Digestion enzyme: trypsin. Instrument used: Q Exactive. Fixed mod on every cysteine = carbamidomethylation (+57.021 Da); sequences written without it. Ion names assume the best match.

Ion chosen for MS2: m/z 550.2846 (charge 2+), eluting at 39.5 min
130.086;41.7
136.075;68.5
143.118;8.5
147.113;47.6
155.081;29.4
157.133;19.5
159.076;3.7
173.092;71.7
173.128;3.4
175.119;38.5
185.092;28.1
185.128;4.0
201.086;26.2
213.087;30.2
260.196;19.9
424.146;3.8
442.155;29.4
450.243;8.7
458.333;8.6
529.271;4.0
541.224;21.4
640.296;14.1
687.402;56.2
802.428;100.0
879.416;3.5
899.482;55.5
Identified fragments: 147.113 y1+ +K, 260.196 y2+ +L, 458.333 y4+ +VV, 687.402 y7+ +GGD, 802.428 y8+ +D, 899.482 y9+ +P, 450.243 y9++, 201.086 b2+ +AE, 130.086 y1-NH3+, 173.092 a2+, 185.092 internal PD-CO, 213.087 internal PD, 442.155 internal PDGGD, 541.224 internal PDGGDV
Best hit: AEPDGGDVVLK
Confidence: 99%
Modifications: none
Calculated mass: 1098.5557 Da
Bonds covered: 6 of 10
Neutral mass: 1098.555 Da
Residues the ladder does not order: A1-E2, G5-D7